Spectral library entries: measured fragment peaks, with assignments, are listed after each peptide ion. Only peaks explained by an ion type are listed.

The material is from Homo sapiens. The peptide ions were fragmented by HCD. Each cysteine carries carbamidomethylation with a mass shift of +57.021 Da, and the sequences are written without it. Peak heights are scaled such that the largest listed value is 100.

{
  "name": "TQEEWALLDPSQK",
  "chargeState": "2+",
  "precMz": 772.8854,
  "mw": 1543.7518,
  "x": [129.102, 212.103, 213.087, 230.115, 258.108, 359.156, 459.258, 488.200, 574.286, 687.367, 800.453, 871.483, 1057.569, 1186.602, 1315.657],
  "abundance": [3, 4, 6, 44, 5, 8, 100, 8, 25, 21, 19, 40, 25, 15, 25],
  "label": ["y(1)-H2O", "b(2)-H2O", "b(2)-NH3", "b(2)", "internal QE", "b(3)", "y(4)", "b(4)", "y(5)", "y(6)", "y(7)", "y(8)", "y(9)", "y(10)", "y(11)"]
}
Probability correct: 99%